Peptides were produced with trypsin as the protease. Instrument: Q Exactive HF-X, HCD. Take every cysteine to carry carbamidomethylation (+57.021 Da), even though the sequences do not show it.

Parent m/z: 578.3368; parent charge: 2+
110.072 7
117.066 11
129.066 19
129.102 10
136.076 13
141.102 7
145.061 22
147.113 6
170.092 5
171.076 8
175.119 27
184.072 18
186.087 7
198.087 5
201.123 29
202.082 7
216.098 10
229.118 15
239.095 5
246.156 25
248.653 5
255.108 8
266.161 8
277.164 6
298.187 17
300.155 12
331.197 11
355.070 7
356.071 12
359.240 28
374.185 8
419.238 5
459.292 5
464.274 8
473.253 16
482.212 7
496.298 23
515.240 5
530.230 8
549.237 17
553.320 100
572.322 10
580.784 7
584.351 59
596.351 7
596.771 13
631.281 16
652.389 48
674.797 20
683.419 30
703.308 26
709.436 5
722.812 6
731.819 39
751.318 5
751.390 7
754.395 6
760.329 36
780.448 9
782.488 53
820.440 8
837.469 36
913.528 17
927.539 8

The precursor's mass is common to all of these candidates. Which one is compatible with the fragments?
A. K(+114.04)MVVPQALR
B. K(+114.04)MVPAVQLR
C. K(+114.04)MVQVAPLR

Select A (K(+114.04)MVVPQALR). Counting the matched b and y ions gives 9 for A, 6 for B and 6 for C.

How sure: confident
Marked peaks: 175.119 -> y(1), 359.240 -> y(3), 374.185 -> b(2), 473.253 -> b(3), 572.322 -> b(4), 584.351 -> y(5), 683.419 -> y(6), 782.488 -> y(7), 913.528 -> y(8)